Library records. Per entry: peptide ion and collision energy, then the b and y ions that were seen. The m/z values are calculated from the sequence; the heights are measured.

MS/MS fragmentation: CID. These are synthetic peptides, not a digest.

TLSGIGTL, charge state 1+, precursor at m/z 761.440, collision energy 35
290.171 ... 0.047 y3,
302.171 ... 0.016 b3,
359.193 ... 0.078 b4,
403.255 ... 0.047 y4,
460.277 ... 0.219 y5,
472.277 ... 0.484 b5,
529.298 ... 0.484 b6,
547.309 ... 0.797 y6,
630.346 ... 1.000 b7,
660.393 ... 0.016 y7

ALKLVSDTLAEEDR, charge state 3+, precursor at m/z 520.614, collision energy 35
175.119 ... 0.023 y1,
185.128 ... 0.023 b2,
274.619 ... 0.023 y4^2,
290.146 ... 0.058 y2,
310.138 ... 0.244 y5^2,
313.223 ... 0.047 b3,
366.680 ... 0.081 y6^2,
414.745 ... 0.128 b8^2,
417.204 ... 0.047 y7^2,
419.188 ... 0.267 y3,
426.307 ... 0.023 b4,
471.287 ... 0.604 b9^2,
474.717 ... 0.023 y8^2,
506.806 ... 0.640 b10^2,
525.376 ... 0.058 b5,
548.231 ... 0.616 y4,
567.767 ... 0.012 y10^2,
571.327 ... 0.221 b11^2,
612.408 ... 0.035 b6,
619.268 ... 1.000 y5,
635.848 ... 0.035 b12^2,
688.357 ... 0.035 y12^2,
693.362 ... 0.035 b13^2,
727.435 ... 0.035 b7,
732.352 ... 0.058 y6,
828.483 ... 0.198 b8,
941.567 ... 0.151 b9,
1012.604 ... 0.023 b10

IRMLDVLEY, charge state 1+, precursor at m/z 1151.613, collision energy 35
401.233 ... 0.030 b3,
514.317 ... 0.050 b4,
629.344 ... 1.000 b5,
728.412 ... 0.090 b6,
841.496 ... 0.120 b7,
970.539 ... 0.540 b8,
1038.529 ... 0.020 y8

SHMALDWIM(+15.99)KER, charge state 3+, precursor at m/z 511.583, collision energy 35
175.119 ... 0.020 y1,
225.098 ... 0.160 b2,
290.150 ... 0.010 y4^2,
304.162 ... 0.020 y2,
346.692 ... 0.010 y5^2,
356.139 ... 0.060 b3,
427.176 ... 0.020 b4,
432.257 ... 0.030 y3,
439.731 ... 0.260 y6^2,
497.245 ... 0.030 y7^2,
540.260 ... 0.020 b5,
553.787 ... 0.030 y8^2,
579.292 ... 0.080 y4,
589.305 ... 0.200 y9^2,
655.287 ... 1.000 b6,
679.815 ... 0.030 b11^2,
692.376 ... 0.030 y5,
841.366 ... 0.040 b7,
878.455 ... 0.010 y6

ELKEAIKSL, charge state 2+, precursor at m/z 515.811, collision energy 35
219.134 ... 0.590 y2,
243.134 ... 0.030 b2,
347.229 ... 0.390 y3,
371.229 ... 0.050 b3,
394.747 ... 0.400 y7^2,
406.747 ... 0.060 b7^2,
450.263 ... 0.460 b8^2,
451.289 ... 1.000 y8^2,
460.313 ... 0.140 y4,
500.271 ... 0.080 b4,
531.350 ... 0.200 y5,
571.309 ... 0.060 b5,
660.393 ... 0.380 y6,
684.393 ... 0.250 b6,
788.488 ... 0.210 y7,
812.488 ... 0.500 b7,
899.520 ... 0.040 b8

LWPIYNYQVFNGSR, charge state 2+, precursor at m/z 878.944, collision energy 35
300.171 ... 0.020 b2,
433.215 ... 0.010 y4,
580.284 ... 0.040 y5,
673.371 ... 0.020 b5,
679.352 ... 0.040 y6,
680.836 ... 0.010 y11^2,
729.362 ... 1.000 y12^2,
787.414 ... 0.010 b6,
807.411 ... 0.040 y7,
822.402 ... 0.020 y13^2,
950.477 ... 0.010 b7,
970.474 ... 0.020 y8,
1078.536 ... 0.010 b8,
1084.517 ... 0.040 y9,
1177.604 ... 0.020 b9,
1247.580 ... 0.060 y10,
1457.717 ... 0.100 y12